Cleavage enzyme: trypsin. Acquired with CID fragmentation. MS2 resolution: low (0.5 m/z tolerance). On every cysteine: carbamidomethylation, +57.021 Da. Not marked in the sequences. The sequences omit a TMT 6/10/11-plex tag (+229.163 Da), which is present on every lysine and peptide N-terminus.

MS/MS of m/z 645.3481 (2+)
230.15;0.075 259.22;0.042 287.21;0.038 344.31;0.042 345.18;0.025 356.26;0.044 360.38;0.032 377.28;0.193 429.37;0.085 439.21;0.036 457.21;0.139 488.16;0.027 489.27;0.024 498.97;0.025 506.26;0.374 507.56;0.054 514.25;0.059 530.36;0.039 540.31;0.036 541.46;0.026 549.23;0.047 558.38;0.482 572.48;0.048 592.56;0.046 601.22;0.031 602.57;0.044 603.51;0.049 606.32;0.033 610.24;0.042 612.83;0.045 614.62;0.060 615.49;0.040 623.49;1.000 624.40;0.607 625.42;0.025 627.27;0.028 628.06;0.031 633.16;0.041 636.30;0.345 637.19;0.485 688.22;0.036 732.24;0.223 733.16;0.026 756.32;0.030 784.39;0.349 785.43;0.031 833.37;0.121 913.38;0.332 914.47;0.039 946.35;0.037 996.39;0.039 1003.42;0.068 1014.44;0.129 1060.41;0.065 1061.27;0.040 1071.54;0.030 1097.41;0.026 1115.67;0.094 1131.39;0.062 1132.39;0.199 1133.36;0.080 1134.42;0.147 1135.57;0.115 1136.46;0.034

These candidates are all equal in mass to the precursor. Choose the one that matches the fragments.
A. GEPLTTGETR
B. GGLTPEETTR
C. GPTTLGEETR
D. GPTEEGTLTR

Which one? B, GGLTPEETTR. b and y ions with a match: 4 for A, 14 for B, 5 for C and 5 for D.

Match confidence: very high
Peak identities: prec-NH3 2+ 637.19 | b_4 558.38 | y_4 506.26 | b_6 784.39 | prec-H2O 2+ 636.30 | b_7 913.38 | y_6 732.24 | y_3 377.28 | b_3 457.21 | b_8 1014.44 | y_7 833.37 | b_9 1115.67 | a_3 429.37 | y_9 1003.42 | b_2 344.31 | b_7 M+1 914.47 | a_4 530.36 | b_8-H2O 996.39 | b_1 287.21 | y_8 946.35 | b_4-H2O 540.31 | b_3-H2O 439.21 | b_6 M+1 785.43 | y_4-H2O 488.16 | y_6 M+1 733.16